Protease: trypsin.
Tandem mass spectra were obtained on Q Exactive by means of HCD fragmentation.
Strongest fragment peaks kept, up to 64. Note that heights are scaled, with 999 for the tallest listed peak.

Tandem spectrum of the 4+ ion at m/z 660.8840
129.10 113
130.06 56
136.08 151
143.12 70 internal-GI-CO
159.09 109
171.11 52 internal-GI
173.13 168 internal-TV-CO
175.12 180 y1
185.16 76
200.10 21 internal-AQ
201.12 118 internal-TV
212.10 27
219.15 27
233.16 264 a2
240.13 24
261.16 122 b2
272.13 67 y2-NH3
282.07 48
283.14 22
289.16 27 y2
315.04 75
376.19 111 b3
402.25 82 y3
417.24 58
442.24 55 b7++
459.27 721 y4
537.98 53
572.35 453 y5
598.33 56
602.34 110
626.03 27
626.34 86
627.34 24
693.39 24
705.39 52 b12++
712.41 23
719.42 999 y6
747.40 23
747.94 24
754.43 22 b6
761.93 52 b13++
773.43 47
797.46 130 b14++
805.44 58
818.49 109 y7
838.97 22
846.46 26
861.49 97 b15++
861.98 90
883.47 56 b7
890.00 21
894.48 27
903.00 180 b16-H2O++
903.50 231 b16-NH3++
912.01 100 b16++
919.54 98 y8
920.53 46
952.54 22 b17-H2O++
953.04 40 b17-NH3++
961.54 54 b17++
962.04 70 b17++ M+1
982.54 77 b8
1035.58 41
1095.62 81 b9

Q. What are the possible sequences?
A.
1. LFDIHKQ[Deamidated]VLKEGIAQTVFLGLNR | 0.95